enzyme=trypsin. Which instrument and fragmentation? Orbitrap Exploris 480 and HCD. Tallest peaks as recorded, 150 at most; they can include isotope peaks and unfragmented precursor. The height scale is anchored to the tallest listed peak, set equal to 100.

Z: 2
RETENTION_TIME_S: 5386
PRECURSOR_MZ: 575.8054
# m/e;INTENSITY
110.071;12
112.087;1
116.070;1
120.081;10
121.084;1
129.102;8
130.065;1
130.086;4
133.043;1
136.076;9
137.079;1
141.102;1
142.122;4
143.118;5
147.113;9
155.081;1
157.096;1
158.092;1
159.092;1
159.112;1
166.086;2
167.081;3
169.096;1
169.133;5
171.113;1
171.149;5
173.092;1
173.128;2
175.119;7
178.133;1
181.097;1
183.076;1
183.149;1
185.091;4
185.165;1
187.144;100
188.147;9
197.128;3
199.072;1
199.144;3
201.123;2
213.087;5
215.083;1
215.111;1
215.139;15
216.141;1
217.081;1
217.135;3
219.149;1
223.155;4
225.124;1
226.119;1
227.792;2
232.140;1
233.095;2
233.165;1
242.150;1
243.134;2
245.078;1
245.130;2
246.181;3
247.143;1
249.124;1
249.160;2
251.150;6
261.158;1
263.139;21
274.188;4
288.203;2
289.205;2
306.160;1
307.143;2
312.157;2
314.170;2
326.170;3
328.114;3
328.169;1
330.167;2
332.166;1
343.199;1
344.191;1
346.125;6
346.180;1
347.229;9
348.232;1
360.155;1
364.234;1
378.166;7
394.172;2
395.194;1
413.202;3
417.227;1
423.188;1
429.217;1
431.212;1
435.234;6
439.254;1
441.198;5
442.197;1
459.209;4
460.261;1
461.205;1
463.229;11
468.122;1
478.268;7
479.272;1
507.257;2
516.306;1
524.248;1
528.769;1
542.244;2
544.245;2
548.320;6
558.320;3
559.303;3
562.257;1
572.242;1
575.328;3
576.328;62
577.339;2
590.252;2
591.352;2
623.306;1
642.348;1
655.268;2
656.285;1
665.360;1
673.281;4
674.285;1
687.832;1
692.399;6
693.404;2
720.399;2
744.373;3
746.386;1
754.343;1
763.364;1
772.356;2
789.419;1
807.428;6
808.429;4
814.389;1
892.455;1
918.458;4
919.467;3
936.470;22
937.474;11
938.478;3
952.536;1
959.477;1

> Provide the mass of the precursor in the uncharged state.
Mass (neutral) 1149.596 Da, computed as (m/z − 1.00728) × 2.

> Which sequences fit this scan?
TIEDTLMTVK
Posterior probability: 99%

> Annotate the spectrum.
129.102 = y1-H2O; 130.086 = y1-NH3; 147.113 = y1; 173.128 = internal-TV-CO; 187.144 = a2; 188.147 = a2 13C; 197.128 = b2-H2O; 199.072 = internal-DT-H2O; 201.123 = internal-TV; 215.083 = internal-MT-H2O; 215.139 = b2; 216.141 = b2 13C; 217.081 = internal-DT; 217.135 = internal-LM-CO; 225.124 = internal-IE-H2O; 233.095 = internal-MT; 243.134 = internal-IE; 245.078 = internal-ED; 245.130 = internal-LM; 246.181 = y2; 312.157 = internal-DTL-H2O; 326.170 = b3-H2O; 328.114 = internal-EDT-H2O; 328.169 = internal-TLM-H2O; 330.167 = internal-DTL; 332.166 = internal-MTV; 346.125 = internal-EDT; 346.180 = internal-TLM; 347.229 = y3; 348.232 = y3 13C; 431.212 = a4; 441.198 = b4-H2O; 459.209 = b4; 460.261 = y4-H2O; 461.205 = internal-DTLM; 478.268 = y4; 479.272 = y4 13C; 542.244 = b5-H2O; 591.352 = y5; 692.399 = y6; 693.404 = y6 13C; 789.419 = y7-H2O; 807.428 = y7; 808.429 = y7 13C; 918.458 = y8-H2O; 919.467 = y8-H2O 13C; 936.470 = y8; 937.474 = y8 13C; 938.478 = y8 13C2

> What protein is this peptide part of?
Arfaptin-1 (Arfip1, G5E8V9), residues 249 to 258; number of other genes with the same peptide: 1.